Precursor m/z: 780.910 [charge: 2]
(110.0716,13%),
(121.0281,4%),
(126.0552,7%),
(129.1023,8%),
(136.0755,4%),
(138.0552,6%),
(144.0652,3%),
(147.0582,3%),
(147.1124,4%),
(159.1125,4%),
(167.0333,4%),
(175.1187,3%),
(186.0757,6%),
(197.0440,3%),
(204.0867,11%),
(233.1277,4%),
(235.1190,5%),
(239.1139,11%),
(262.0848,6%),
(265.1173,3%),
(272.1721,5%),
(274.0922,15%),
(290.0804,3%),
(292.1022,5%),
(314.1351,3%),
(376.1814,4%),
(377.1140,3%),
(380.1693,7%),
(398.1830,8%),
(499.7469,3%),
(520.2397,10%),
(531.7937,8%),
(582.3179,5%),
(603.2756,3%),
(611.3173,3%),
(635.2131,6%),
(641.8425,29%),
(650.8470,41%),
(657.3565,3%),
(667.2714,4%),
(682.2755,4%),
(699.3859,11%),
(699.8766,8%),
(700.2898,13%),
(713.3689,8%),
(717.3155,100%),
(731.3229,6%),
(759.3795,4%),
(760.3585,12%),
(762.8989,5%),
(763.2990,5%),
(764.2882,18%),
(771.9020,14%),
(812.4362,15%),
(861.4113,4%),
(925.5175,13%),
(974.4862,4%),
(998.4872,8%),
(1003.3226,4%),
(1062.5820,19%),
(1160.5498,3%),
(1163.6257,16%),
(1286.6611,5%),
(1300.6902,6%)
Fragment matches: y1 +R (175.1187) | y2 +P (272.1721) | y6 (713.3689) | y7 +V (812.4362) | y8 +L (925.5175) | y9 +H (1062.5820) | y9(2+) (531.7937) | y10 +T (1163.6257) | y10(2+) (582.3179) | y11 +H (1300.6902) | y11(2+) (650.8470) | b3 +YPH (398.1830) | y11-18(2+) (641.8425) | b3-18 (380.1693) | a2 (233.1277) | precursor-18(2+) (771.9020) | Imm-H (110.0716) | Imm-Y (136.0755)
Proposed peptides:
1) YPHTHLVQQANPR (high, 90%)
Modified residues: none; Formula: C69H105N23O19; Bond coverage: 8 of 12; Protein match: Growth/differentiation factor 11 (GDF11, O95390); Protein positions: 353-365; Precursor neutral mass: 1559.805 Da; Order not fixed by the main ion series: Y1-P2, Q8-N11

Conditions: Species: Homo sapiens. Sample details: material: serum antibodies; clinical group: pemphigus; extract: desmoglein affinity-purified (bound) fraction; method: LC-MS/MS, Q Exactive Plus. Protein digestion was performed with trypsin. Fragmentation = HCD.